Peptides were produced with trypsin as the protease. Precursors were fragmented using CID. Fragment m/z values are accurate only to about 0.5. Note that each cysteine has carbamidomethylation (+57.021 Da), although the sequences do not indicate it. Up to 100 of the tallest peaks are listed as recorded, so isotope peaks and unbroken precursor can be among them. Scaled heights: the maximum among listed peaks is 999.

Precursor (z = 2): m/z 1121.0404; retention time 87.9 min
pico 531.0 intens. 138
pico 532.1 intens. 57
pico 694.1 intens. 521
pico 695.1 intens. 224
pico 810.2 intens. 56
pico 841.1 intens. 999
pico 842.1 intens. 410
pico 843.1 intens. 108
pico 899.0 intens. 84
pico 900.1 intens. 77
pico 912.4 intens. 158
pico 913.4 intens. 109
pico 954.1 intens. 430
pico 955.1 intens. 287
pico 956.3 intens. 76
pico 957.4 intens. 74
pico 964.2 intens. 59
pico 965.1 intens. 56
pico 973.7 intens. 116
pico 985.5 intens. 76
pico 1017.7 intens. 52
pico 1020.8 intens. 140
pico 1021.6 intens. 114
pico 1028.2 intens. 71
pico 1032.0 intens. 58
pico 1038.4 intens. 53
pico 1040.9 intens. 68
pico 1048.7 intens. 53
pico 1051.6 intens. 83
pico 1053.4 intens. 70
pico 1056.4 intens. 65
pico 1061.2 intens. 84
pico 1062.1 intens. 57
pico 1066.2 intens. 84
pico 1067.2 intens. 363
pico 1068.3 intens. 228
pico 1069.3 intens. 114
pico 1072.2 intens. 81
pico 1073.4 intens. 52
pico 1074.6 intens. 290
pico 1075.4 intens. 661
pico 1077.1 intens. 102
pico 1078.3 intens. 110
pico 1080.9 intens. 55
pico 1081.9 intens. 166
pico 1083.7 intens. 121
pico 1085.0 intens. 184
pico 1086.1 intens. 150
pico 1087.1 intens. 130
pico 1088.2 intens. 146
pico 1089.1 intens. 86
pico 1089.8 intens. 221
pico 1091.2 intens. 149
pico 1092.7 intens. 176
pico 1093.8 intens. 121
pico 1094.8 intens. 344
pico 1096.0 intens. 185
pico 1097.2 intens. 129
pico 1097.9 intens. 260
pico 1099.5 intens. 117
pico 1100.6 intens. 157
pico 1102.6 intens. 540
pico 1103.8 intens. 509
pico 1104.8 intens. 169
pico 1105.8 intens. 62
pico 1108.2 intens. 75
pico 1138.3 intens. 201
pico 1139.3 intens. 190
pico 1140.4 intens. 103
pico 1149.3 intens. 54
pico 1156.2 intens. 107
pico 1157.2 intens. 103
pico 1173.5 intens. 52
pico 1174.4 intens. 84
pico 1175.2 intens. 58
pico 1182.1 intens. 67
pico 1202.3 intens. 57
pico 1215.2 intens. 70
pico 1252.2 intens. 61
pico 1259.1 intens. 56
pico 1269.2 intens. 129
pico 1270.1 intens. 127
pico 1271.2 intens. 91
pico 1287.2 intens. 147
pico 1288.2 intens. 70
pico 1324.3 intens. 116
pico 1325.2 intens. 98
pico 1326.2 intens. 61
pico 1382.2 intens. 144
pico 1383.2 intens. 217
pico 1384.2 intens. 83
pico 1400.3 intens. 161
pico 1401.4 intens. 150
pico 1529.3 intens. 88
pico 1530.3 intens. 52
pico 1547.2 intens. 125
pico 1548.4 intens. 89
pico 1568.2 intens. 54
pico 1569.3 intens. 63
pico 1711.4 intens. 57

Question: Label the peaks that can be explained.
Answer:
531.0,y4
694.1,y5
841.1,y6
954.1,y7
1067.2,y8
1138.3,y9
1324.3,y10
1020.8,y16(2+)
1174.4,b10
1287.2,b11
1400.3,b12
1156.2,b10-18
532.1,y4 isotope
695.1,y5 isotope
842.1,y6 isotope
955.1,y7 isotope
1068.3,y8 isotope
1175.2,b10 isotope
1288.2,b11 isotope
1325.2,y10 isotope
1401.4,b12 isotope

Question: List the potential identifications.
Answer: SITGEWNEWALLFYNQNR (prob. 0.99)

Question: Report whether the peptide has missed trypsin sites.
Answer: None.

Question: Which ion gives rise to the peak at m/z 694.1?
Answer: The peak at m/z 694.1 is assigned to y5, which represents the last 5 residues (YNQNR), charge 1+.

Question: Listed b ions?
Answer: b10, b11 and b12.

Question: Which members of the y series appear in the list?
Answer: y4, y5, y6, y7, y8, y9, y10 and y16.